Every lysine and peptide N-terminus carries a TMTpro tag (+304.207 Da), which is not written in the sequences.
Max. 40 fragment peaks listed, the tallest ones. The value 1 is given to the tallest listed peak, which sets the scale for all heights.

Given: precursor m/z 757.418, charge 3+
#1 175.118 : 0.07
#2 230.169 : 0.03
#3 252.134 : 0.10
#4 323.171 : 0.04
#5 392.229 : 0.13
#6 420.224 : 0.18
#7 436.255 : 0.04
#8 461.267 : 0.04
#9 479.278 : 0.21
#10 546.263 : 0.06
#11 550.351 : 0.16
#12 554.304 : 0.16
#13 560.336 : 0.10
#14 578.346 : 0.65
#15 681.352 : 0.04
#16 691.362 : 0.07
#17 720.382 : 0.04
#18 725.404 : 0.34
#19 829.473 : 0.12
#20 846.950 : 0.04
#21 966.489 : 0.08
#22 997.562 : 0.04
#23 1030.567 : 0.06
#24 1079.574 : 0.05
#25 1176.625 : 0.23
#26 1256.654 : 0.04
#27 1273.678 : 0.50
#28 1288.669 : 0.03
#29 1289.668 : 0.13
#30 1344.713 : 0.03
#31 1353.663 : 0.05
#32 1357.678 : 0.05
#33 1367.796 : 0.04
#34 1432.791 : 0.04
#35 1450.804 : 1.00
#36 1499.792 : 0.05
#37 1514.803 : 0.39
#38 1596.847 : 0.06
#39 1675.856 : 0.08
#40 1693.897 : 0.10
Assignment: SSVPPGPAPPLQFHPQGPR
Conf.: 99%
Mods: only the fixed ones
Chemical formula: C98[13C]7H161N27[15N]2O27
Theoretical neutral mass: 2269.2292 Da
Share of listed intensity explained: 54%
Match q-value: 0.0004
Source protein: Amine oxidase [copper-containing] 3 (Aoc3, O70423)
Protein positions: 304-322
Species: Mus musculus
Peak labels: [(175.118, "y1"), (554.304, "y5"), (691.362, "y6"), (966.489, "y8"), (1079.574, "y9"), (1176.625, "y10"), (1273.678, "y11"), (1344.713, "y12"), (846.950, "y16++"), (479.278, "b2"), (578.346, "b3"), (829.473, "b6"), (997.562, "b8"), (1256.654, "y11-NH3"), (1675.856, "y16-NH3"), (461.267, "b2-H2O"), (560.336, "b3-H2O"), (550.351, "a3"), (252.134, "internal PPG"), (323.171, "internal PGPA"), (420.224, "internal PPGPA"), (436.255, "internal PPLQ"), (720.382, "internal PPLQFH")]

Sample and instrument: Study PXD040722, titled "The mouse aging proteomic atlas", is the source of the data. The biological source of the sample is Mus musculus. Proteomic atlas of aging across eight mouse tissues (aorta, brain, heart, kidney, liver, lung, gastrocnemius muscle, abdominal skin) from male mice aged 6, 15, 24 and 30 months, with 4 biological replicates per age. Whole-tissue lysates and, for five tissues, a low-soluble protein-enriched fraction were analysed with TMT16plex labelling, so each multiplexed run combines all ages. Recorded for this sample: strain: C57BL/6J; genotype: wild type; mixed in run: ages 6, 15, 24 and 30 months. Cleaved with trypsin. Spectra from Orbitrap Fusion Lumos.